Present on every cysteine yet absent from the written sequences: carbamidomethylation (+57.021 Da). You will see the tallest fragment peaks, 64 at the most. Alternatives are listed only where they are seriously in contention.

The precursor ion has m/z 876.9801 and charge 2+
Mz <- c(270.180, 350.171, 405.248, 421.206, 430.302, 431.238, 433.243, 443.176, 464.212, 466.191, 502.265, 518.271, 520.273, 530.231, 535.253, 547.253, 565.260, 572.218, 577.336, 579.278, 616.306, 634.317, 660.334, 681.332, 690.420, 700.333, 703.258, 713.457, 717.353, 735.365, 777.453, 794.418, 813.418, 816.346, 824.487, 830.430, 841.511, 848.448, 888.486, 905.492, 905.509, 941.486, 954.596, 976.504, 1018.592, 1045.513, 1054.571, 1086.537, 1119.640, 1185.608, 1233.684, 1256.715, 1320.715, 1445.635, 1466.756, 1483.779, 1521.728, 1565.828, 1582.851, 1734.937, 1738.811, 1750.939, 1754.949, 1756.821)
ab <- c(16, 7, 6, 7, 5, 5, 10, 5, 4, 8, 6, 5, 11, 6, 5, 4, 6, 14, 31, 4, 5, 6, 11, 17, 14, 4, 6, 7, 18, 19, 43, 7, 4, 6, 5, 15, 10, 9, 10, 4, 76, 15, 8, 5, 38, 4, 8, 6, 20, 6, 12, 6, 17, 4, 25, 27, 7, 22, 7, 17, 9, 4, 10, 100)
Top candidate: AVVYSNTIQSIM[+15.9949]AIVK
Conf.: high, 99%
Runners-up: -
Precursor error: -2.0 ppm
Share of listed intensity explained: 62%
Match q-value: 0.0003
From protein: Guanine nucleotide-binding protein G(i) subunit alpha-2 (Gnai2, P08752)
Position in protein: 71-86
Measured neutral mass: 1751.946 Da
Fragment annotation: 270.180 = b3, 350.171 = int. VYS, 405.248 = a4, 430.302 = y4, 433.243 = b4, 464.212 = int. VYSN, 466.191 = int. YSNT, 502.265 = b5-H2O, 520.273 = b5, 577.336 = y5, 616.306 = b6-H2O, 634.317 = b6, 690.420 = y6, 713.457 = y7-CH4SO, 717.353 = b7-H2O, 735.365 = b7, 777.453 = y7, 830.430 = b8-H2O, 841.511 = y8-CH4SO, 848.448 = b8, 888.486 = y8-NH3, 905.509 = y8, 954.596 = y9-CH4SO, 976.504 = b9, 1018.592 = y9, 1119.640 = y10, 1233.684 = y11, 1256.715 = y12-CH4SO, 1320.715 = y12, 1466.756 = y13-NH3, 1483.779 = y13, 1565.828 = y14-NH3, 1582.851 = y14

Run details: This sample is of Mus musculus origin. The protease here was trypsin. The spectra were recorded on timsTOF Pro. Peaks come from MaxQuant's processed lists, in which most multiply charged fragments are given as 1+.